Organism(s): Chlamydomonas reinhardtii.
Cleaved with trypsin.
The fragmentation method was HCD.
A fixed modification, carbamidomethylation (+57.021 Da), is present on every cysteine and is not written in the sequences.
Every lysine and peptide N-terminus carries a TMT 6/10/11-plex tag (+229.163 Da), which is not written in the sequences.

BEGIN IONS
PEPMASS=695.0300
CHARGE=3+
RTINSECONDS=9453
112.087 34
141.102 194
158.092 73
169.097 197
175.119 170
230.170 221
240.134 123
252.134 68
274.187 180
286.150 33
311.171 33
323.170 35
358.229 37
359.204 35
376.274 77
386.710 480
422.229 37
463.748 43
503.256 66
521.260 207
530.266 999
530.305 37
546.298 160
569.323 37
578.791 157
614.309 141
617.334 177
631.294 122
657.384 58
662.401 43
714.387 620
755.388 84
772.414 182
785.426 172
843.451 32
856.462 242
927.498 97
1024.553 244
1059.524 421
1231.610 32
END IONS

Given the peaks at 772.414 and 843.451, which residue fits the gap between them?
The gap equals 71.037 and corresponds to alanine (A), which has a residue mass of 71.037.

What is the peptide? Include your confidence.
RAEADATDPAAAPATAAAGR, very strong, 99%

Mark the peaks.
- 530.27: b8^2+
- 714.39: y8
- 386.71: b5^2+
- 1059.52: b8
- 1024.55: y12
- 856.46: y10
- 230.17: cleaved tag
- 521.26: b8-H2O^2+
- 169.10: internal-PA
- 141.10: internal-PA-CO
- 772.41: b5
- 617.33: y7
- 785.43: y9
- 175.12: y1
- 546.30: y6
- 578.79: b9^2+
- 614.31: b10^2+
- 240.13: internal-PAA
- 927.50: y11
- 755.39: b5-NH3
- 158.09: y1-NH3
- 657.38: b4
- 463.75: b7-H2O^2+
- 569.32: b3-NH3
- 422.23: b6^2+
- 112.09: Imm-R-NH3
- 311.17: internal-PAAA
- 286.15: y3-NH3
- 843.45: b6

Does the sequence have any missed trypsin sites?
The peptide has 1, after R1.